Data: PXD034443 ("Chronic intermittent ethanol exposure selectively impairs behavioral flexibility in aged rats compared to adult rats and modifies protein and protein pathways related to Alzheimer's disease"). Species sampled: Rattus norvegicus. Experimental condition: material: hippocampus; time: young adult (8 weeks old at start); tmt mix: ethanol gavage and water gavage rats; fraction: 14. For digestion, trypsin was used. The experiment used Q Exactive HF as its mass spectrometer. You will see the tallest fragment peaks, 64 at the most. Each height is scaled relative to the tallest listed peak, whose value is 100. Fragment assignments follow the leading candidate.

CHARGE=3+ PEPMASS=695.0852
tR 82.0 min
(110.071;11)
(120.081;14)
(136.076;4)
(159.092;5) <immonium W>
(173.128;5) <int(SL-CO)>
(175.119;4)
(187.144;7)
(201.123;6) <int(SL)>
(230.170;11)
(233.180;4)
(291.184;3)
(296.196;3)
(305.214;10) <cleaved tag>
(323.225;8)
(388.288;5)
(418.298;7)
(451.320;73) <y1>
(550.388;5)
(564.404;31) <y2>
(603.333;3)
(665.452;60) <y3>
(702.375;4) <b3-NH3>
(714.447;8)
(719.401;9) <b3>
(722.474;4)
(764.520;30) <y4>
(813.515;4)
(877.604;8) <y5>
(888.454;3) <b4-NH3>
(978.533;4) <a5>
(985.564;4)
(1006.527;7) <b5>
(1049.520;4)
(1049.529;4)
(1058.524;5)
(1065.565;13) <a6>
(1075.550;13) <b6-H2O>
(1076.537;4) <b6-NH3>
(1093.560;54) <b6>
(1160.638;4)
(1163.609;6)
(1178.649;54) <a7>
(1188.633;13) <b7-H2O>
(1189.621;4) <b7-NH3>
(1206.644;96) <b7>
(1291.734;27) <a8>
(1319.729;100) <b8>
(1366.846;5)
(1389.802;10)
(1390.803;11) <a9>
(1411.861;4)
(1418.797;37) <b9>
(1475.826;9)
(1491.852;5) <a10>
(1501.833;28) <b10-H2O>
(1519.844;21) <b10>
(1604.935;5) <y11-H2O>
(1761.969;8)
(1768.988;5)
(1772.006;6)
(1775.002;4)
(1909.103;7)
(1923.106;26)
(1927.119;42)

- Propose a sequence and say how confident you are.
  [+304.2071]-REEWTSLLVTIK[+304.2071] (secure, 99%)